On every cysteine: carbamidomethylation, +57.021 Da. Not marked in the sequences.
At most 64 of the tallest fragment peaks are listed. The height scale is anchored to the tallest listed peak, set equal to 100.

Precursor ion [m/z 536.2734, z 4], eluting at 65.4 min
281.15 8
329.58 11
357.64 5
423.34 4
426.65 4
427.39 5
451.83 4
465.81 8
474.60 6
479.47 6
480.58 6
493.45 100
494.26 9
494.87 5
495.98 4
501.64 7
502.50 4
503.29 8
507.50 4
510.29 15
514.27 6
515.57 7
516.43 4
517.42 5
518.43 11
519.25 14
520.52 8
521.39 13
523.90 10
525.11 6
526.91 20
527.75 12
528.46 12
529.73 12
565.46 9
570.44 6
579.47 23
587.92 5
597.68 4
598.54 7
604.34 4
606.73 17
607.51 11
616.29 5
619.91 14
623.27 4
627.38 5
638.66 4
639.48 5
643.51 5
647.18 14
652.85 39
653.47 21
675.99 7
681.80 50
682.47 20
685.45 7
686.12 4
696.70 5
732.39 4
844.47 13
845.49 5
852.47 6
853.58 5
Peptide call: VSVTHDYQQVPAYITHQR, probability 90%
PTMs: none
Chemical formula: C95H144N28O29
Precursor mass error: -0.4 ppm
Explained intensity: 37%
Bond coverage: 6 of 17
Measured neutral mass: 2141.064 Da
Residues the ladder does not order: T4-Q8, P11-R18
Fragment annotation:
* 493.45 = y8^2+
* 529.73 = b9^2+
* 579.47 = b10^2+
* 606.73 = y10^2+
* 619.91 = y15^3+
* 652.85 = y16^3+
* 681.80 = y17^3+

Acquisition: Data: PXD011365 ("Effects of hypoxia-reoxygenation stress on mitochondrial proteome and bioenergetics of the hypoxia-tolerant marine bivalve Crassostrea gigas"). Source organism: Magallana gigas. Recorded for this sample: material: gill mitochondria; extract: phosphoprotein-enriched mitochondrial proteins. Digest: trypsin. Acquired with CID fragmentation. Fragment masses are of low resolution, good to about 0.5 m/z.